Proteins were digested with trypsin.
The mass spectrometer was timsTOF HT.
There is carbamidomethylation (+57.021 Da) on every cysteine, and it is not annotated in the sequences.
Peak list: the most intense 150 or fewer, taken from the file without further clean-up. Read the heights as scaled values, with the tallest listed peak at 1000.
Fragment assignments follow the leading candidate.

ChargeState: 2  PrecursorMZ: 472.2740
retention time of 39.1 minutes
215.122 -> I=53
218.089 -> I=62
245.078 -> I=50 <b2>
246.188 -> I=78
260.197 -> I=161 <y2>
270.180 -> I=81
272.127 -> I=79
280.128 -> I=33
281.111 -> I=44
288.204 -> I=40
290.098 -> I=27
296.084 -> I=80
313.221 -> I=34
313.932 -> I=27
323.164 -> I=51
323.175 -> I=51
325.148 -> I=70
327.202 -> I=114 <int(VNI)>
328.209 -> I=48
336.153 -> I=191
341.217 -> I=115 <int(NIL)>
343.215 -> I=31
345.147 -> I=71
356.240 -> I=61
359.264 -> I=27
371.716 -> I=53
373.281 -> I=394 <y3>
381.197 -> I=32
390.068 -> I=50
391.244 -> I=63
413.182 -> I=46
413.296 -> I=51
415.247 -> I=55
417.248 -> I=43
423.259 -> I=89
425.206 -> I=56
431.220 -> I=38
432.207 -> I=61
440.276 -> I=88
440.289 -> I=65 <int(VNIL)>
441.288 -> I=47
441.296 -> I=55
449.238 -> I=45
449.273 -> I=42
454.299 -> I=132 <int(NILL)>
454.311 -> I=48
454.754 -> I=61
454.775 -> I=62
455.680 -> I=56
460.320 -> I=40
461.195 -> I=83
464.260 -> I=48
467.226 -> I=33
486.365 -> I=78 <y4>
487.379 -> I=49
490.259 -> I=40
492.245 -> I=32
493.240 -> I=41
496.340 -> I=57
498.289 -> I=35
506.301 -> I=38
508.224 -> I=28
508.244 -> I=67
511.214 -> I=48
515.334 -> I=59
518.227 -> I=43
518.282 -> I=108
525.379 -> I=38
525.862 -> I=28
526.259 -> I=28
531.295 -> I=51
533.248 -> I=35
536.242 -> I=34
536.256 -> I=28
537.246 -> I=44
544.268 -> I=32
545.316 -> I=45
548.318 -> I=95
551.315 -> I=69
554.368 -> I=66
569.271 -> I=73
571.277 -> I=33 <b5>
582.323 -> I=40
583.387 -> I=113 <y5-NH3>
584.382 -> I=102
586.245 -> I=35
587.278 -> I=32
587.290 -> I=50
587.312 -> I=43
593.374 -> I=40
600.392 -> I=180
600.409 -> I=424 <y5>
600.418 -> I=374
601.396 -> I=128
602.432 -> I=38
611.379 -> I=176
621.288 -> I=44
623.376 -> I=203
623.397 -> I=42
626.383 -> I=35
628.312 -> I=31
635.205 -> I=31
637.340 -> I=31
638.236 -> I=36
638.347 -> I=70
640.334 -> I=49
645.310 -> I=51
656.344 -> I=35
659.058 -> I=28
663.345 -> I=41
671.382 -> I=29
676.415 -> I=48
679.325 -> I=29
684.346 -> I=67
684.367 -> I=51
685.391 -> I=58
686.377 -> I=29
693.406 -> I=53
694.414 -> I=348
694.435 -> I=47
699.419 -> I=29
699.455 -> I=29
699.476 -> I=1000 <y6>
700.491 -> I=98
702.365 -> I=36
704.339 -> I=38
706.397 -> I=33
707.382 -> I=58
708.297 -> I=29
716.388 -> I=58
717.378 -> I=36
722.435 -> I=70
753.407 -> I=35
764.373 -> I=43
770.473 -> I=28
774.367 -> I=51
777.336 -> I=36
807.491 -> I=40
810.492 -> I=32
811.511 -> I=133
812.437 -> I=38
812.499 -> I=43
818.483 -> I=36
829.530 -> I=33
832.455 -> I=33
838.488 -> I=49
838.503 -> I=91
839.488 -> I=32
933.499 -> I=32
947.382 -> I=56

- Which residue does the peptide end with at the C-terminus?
  The residue is lysine (K).

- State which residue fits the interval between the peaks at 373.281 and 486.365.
  Gap of 113.084 observed, consistent with residue mass 113.084 for leucine or isoleucine (L/I).

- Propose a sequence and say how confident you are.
  1) DEVNILLK (prob. 99%)